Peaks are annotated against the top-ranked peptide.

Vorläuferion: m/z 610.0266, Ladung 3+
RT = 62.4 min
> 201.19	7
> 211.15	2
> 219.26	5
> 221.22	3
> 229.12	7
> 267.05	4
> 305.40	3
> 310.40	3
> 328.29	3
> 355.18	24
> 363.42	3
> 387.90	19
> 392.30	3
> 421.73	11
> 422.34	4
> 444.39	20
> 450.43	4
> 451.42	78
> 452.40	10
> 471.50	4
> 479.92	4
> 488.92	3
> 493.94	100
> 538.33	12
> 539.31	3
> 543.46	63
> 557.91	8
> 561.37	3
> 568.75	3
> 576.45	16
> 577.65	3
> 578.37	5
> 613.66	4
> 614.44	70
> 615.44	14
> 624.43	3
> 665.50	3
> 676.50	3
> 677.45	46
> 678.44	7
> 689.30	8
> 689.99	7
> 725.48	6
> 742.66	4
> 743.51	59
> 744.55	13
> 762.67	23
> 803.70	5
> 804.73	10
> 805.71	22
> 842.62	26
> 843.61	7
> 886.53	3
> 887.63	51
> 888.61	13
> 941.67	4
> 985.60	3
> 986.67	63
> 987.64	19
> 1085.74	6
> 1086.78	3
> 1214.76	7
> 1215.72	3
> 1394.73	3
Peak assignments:
387.90  b5++
392.30  b1
421.73  y4++
444.39  b6++
451.42  y1
452.40  y1 13C
471.50  y5++
493.94  b7++
543.46  b8++
576.45  y7++
578.37  b3
614.44  y2
615.44  y2 13C
677.45  b4
678.44  b4 13C
689.30  b10++
725.48  y3-H2O
743.51  y3
744.55  y3 13C
842.62  y4
843.61  y4 13C
887.63  b6
888.61  b6 13C
941.67  y5
986.67  b7
987.64  b7 13C
1085.74  b8
1086.78  b8 13C
1214.76  b9
1215.72  b9 13C
Matches: {"(+304.21)-SADVPLVVEYK(+304.21)": 0.99}
Mods: an iTRAQ 8-plex tag on the N-terminus and an iTRAQ 8-plex tag on K11 | Error: -1.3 ppm | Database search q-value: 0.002 | From protein: Proliferating cell nuclear antigen (Pcna, P04961) | Protein positions: 230-240

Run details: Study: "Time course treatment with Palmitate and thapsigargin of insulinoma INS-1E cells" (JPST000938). The sample was obtained from Rattus rattus. Sample details: material: INS-1E insulinoma cells; strain: INS-1E. The protein sample was treated with trypsin for digestion. MS2 spectra: CID, acquired on LTQ Orbitrap Velos. Expect fragment mass errors of up to 0.5 m/z.